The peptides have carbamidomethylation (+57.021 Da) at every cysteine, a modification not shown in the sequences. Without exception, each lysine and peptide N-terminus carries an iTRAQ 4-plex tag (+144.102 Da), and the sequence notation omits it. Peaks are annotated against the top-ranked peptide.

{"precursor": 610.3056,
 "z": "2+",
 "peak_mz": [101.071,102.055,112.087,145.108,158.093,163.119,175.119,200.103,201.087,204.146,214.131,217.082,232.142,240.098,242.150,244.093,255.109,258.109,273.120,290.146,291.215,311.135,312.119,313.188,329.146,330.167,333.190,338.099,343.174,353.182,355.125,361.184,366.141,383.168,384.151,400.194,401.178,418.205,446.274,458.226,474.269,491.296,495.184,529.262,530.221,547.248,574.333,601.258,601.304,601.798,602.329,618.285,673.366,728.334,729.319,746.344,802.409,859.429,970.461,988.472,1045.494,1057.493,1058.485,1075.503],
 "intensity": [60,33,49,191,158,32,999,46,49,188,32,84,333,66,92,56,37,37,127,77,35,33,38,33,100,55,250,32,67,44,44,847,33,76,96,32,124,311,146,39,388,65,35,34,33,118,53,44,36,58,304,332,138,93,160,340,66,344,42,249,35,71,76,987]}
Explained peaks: {"101.071": "Q immonium", "102.055": "E immonium", "112.087": "R-NH3 immonium", "145.108": "whole tag", "158.093": "y1-NH3", "175.119": "y1", "200.103": "int QA", "201.087": "int AE", "204.146": "a1", "232.142": "b1", "240.098": "int EQ-H2O", "242.150": "int IQ", "244.093": "int QD", "258.109": "int EQ", "273.120": "y2-NH3", "290.146": "y2", "311.135": "int QAE-H2O", "313.188": "int IQA", "329.146": "int QAE", "333.190": "a2", "343.174": "b2-H2O", "361.184": "b2", "400.194": "y3-H2O", "401.178": "y3-NH3", "418.205": "y3", "446.274": "a3", "474.269": "b3", "530.221": "y4-NH3", "547.248": "y4", "574.333": "a4", "601.258": "y5-NH3", "601.304": "parent-H2O^2", "601.798": "parent-NH3^2", "602.329": "b4", "618.285": "y5", "673.366": "b5", "728.334": "y6-H2O", "729.319": "y6-NH3", "746.344": "y6", "802.409": "b6", "859.429": "y7", "970.461": "y8-H2O", "988.472": "y8", "1045.494": "b8"}
Putative peptide: SEIQAEQDR
How sure: 99%
Formula: C46[13C]3H82N15[15N]O20
Theoretical neutral mass: 1218.5962 Da
Precursor mass error: +0.3 ppm
Explained intensity: 79%
Bond coverage: 8 of 8
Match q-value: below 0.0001
Organism: Mus musculus
Neutral mass: 1218.597 Da
Order not fixed by the main ion series: none

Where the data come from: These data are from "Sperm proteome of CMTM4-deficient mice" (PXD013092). The sample under study is from Mus musculus. The sample: material: sperm; itraq mix: Cmtm4 knockout and wild type. Protease: trypsin. Run on Q Exactive.